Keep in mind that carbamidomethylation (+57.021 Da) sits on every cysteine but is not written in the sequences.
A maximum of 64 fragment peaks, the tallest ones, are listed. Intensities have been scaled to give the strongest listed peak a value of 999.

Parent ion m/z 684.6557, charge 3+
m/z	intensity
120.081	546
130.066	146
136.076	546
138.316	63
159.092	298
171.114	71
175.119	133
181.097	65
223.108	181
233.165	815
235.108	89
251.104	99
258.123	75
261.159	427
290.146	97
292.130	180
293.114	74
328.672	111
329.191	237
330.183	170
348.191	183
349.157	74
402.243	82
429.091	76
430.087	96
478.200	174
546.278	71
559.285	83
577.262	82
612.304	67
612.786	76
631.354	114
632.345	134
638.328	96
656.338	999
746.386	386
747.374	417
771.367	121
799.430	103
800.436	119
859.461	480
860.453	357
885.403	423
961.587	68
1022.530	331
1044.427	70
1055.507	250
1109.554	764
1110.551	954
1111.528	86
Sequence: ADYQVYAWGINDPTEGPR [99%]
Calculated mass: 2050.9385 Da | Taxon: Aspergillus oryzae | Termini: one end was not made by the enzyme | Residues the ladder does not order: A1-Q4, Y6-W8, G9-I10, T14-E15, G16-P17
Labelled peaks:
120.081	546	unknown
130.066	146	unknown
136.076	546	immonium Y
138.316	63	unknown
159.092	298	immonium W
171.114	71	unknown
175.119	133	y(1)
181.097	65	unknown
223.108	181	unknown
233.165	815	unknown
235.108	89	unknown
251.104	99	unknown
258.123	75	unknown
261.159	427	unknown
290.146	97	unknown
292.130	180	unknown
293.114	74	unknown
328.672	111	y(6)^2+
329.191	237	y(3)
330.183	170	unknown
348.191	183	unknown
349.157	74	unknown
402.243	82	unknown
429.091	76	unknown
430.087	96	unknown
478.200	174	b(4)
546.278	71	unknown
559.285	83	y(5)
577.262	82	b(5)
612.304	67	y(11)-18^2+
612.786	76	y(11)-17^2+
631.354	114	unknown
632.345	134	unknown
638.328	96	y(6)-18
656.338	999	y(6)
746.386	386	unknown
747.374	417	unknown
771.367	121	y(7)
799.430	103	unknown
800.436	119	unknown
859.461	480	unknown
860.453	357	unknown
885.403	423	y(8)
961.587	68	unknown
1022.530	331	unknown
1044.427	70	unknown
1055.507	250	y(10)
1109.554	764	unknown
1110.551	954	unknown
1111.528	86	unknown

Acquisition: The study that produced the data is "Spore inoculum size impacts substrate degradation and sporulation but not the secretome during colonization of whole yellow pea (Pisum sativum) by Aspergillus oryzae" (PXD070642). The study's record names Lathyrus oleraceus and Aspergillus oryzae RIB40. Sample details: material: aqueous extract of colonized pea; time: 7 days; medium: whole yellow pea (solid-state fermentation). The sample was digested using trypsin. These spectra were measured on Orbitrap Exploris 480.